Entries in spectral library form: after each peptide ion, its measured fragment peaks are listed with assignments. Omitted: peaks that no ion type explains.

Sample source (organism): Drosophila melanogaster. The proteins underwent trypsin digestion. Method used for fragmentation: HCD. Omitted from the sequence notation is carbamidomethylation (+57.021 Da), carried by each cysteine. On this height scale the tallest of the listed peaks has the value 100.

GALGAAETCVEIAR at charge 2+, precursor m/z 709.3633
```
[101.072 8] [a2],
[129.067 11] [b2],
[143.118 5] [LG-CO internal],
[171.113 17] [LG internal],
[175.120 23] [y1],
[200.104 11] [GAA internal],
[201.088 6] [AE internal],
[224.141 4] [b3-H2O],
[229.130 8] [y2-NH3],
[232.113 11] [CV-CO internal],
[242.151 22] [b3],
[246.157 14] [y2],
[260.107 6] [CV internal],
[271.177 5] [a4],
[299.172 13] [b4],
[313.188 5] [ALGA internal],
[342.215 21] [y3-NH3],
[359.241 18] [y3],
[370.209 12] [b5],
[413.251 7] [a6],
[441.247 6] [b6],
[488.284 13] [y4],
[587.355 15] [y5],
[747.385 25] [y6],
[848.433 77] [y7],
[959.464 7] [y8-H2O],
[960.469 9] [y8-H2O+i],
[977.476 76] [y8],
[1030.502 7] [y9-H2O],
[1048.514 100] [y9],
[1119.551 36] [y10],
[1176.573 66] [y11]
```
Confidence in the match: 0.99

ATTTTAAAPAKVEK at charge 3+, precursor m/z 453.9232
```
[102.056 10] [immonium E],
[129.103 97] [y1-H2O],
[130.087 60] [y1-NH3],
[145.098 57] [a2],
[147.114 40] [y1],
[155.082 8] [b2-H2O],
[173.093 54] [b2],
[244.130 9] [TAA internal],
[256.131 14] [b3-H2O],
[258.146 14] [y2-H2O],
[297.194 15] [PAK internal],
[336.209 15] [y6²⁺],
[375.226 14] [y3],
[396.261 11] [PAKV internal],
[525.305 14] [PAKVE internal],
[574.360 15] [y5],
[671.411 100] [y6],
[742.449 35] [y7],
[813.486 50] [y8],
[884.524 25] [y9],
[985.576 17] [y10]
```
Confidence in the match: 0.99